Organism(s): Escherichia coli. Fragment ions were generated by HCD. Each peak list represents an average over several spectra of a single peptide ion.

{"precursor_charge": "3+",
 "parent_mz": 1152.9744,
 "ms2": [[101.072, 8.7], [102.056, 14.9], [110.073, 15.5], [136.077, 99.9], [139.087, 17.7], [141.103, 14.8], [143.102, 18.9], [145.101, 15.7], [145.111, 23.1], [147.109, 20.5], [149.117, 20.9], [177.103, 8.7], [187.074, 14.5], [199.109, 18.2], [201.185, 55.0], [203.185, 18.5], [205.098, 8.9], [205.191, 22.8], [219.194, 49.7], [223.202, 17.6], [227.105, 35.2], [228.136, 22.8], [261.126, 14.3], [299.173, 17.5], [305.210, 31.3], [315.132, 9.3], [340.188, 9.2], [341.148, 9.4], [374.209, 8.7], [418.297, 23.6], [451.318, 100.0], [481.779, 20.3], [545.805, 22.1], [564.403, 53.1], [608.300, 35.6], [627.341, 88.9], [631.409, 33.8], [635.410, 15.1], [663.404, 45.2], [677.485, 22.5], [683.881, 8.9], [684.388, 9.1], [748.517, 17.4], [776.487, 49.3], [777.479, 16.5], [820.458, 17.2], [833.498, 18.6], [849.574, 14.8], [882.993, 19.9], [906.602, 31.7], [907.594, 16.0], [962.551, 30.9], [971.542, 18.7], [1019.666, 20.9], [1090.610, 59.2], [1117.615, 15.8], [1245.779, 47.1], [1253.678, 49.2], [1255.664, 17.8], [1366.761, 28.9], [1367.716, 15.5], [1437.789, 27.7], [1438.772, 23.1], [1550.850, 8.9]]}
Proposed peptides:
1) (itraq8)-TSGLLGEQYLALNVGFEDPELGTAILK(itraq8), probability 99%
PTMs: an iTRAQ 8-plex tag on the N-terminus and an iTRAQ 8-plex tag on K27 | Calculated mass: 3455.9013 Da | Bond coverage: 17 of 26 | Protein match: Intermembrane phospholipid transport system binding protein MlaD (mlaD, P64604) | Position in protein: 103-129 | Organism: Escherichia coli | Order not shown by the fragments: T1-L4, N13-D18, P19-E20
Interpreted peaks: 451.318 [y1], 136.077 [Y immonium], 1090.610 [b8], 564.403 [y2], 776.487 [b5], 1253.678 [b9], 1245.779 [y9], 663.404 [b4], 227.105 [PE internal], 906.602 [y6], 305.210 [intact tag], 962.551 [b7], 1366.761 [b10], 1437.789 [b11], 1438.772 [b11 isotope], 228.136 [LN internal], 677.485 [y3], 1019.666 [y7], 833.498 [b6], 199.109 [PE-CO internal], 299.173 [ALN internal], 748.517 [y4], 777.479 [b5 isotope], 907.594 [y6 isotope], 635.410 [a4], 102.056 [E immonium], 849.574 [y5], 187.074 [GE internal], 315.132 [GEQ internal], 340.188 [PEL internal], 1550.850 [b12], 205.098 [GF internal], 101.072 [Q immonium], 177.103 [GF-CO internal]